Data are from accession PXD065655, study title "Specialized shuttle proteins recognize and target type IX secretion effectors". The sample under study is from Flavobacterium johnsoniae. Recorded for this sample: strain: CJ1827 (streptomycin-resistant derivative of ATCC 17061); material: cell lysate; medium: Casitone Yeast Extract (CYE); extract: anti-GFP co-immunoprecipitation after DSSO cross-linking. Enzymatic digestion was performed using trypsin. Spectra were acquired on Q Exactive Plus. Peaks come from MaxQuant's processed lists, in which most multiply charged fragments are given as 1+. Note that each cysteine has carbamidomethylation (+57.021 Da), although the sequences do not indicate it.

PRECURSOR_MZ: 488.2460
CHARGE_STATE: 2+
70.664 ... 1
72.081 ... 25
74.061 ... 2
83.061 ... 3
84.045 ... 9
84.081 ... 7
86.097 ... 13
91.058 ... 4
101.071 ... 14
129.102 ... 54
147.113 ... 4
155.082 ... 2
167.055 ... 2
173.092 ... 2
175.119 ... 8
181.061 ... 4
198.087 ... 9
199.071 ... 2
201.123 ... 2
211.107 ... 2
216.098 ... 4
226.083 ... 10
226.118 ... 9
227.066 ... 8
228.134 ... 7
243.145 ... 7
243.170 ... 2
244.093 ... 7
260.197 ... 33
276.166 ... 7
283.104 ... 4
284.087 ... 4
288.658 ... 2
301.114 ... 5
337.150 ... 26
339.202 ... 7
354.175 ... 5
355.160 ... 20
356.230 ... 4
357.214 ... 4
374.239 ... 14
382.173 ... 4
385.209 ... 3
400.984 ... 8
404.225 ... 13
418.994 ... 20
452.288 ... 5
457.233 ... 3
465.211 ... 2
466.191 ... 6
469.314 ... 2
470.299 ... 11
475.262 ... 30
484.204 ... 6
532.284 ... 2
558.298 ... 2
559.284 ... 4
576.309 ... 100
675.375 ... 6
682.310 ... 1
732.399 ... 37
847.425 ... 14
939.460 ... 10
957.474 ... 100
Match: QDGVTAQTR
Confidence: very strong
Elemental formula: C38H66N14O16; Monoisotopic mass: 974.4781 Da; Matched intensity: 44%; Bonds covered: 8 of 8; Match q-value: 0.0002; Organism: Flavobacterium johnsoniae; Stretches of unproven order: none
Fragment matches:
- 72.081: immonium V
- 74.061: immonium T
- 84.045: immonium Q-NH3
- 101.071: a1
- 155.082: internal TA-H2O
- 173.092: internal TA
- 175.119: y1
- 201.123: internal VT
- 216.098: a2
- 226.083: b2-H2O
- 227.066: b2-NH3
- 244.093: b2
- 276.166: y2
- 283.104: b3-H2O
- 284.087: b3-NH3
- 288.658: y5^2
- 301.114: b3
- 382.173: b4-H2O
- 404.225: y3
- 475.262: y4
- 484.204: b5-NH3
- 558.298: y5-H2O
- 559.284: y5-NH3
- 576.309: y5
- 675.375: y6
- 682.310: b7-H2O
- 732.399: y7
- 847.425: y8